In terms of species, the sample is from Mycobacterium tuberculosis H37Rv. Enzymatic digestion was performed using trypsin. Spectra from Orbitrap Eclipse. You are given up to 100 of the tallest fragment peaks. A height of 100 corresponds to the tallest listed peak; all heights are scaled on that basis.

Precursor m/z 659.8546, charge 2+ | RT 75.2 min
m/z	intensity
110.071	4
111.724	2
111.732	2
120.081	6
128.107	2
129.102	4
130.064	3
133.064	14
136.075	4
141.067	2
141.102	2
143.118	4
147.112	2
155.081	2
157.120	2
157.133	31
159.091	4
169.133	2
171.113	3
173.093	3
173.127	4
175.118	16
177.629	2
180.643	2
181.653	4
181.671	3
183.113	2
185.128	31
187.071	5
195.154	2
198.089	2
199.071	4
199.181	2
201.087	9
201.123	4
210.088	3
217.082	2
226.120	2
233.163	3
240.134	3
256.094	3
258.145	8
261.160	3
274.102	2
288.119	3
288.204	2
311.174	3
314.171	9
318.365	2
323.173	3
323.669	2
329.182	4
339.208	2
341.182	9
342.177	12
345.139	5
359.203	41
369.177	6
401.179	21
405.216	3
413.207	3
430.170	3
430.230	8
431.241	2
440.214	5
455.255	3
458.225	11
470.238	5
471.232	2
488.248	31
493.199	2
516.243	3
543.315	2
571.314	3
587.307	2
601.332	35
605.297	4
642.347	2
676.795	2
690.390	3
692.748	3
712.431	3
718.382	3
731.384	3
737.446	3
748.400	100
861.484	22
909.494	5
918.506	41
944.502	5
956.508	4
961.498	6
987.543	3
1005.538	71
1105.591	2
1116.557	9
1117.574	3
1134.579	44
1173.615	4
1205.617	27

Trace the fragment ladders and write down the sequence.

The 2+ precursor at m/z 659.8546 corresponds to a neutral mass of 1317.695 Da.

For the y series, read from the C-terminus and start from water plus a proton (19.018):
y1 175.118: +156.100 = R
y3 359.203: +184.085 = a gap (could be P + S, in either order)
y4 488.248: +129.045 = E
y5 601.332: +113.084 = L/I
y6 748.400: +147.068 = F
y7 861.484: +113.084 = L/I
y8 918.506: +57.022 = G
y9 1005.538: +87.032 = S
y10 1134.579: +129.041 = E
y11 1205.617: +71.038 = A
Subtracting the last y ion from MH+: 113.08 = L/I

Here is the b series, read from the N-terminus and starting from a proton (1.007):
b2 185.128: +184.121 = a gap (could be A + L/I, in either order)
b3 314.171: +129.043 = E
b5 458.225: +144.054 = a gap (could be G + S, in either order)
b6 571.314: +113.089 = L/I
b7 718.382: +147.068 = F

From these steps alone: LAESGLFLE[184.085 Da]R. L = Leu or Ile.

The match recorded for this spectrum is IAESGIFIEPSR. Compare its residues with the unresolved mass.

PS weighs 184.085, for the gap of 184.085.
The peptide's calculated mass is 1317.693 Da.

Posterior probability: 0.99
Peaks accounted for: imm(F) 120.08, GI-CO internal 143.12, a2 157.13, GI internal 171.11, AE-CO internal 173.09, y1 175.12, b2 185.13, ES-H2O internal 199.07, AE internal 201.09, ES internal 217.08, IF-CO internal 233.16, SGI-H2O internal 240.13, ESG-H2O internal 256.09, SGI internal 258.15, IF internal 261.16, ESG internal 274.10, AES internal 288.12, b3 314.17, y3-NH3 342.18, AESG internal 345.14, y3 359.20, SGIF internal 405.22, a5 430.23, y7^2+ 431.24, b5-H2O 440.21, b5 458.23, y4-H2O 470.24, y4 488.25, a6 543.32, b6 571.31, y5 601.33, b7 718.38, y6 748.40, y7 861.48, y8 918.51, y9 1005.54, y10 1134.58, y11 1205.62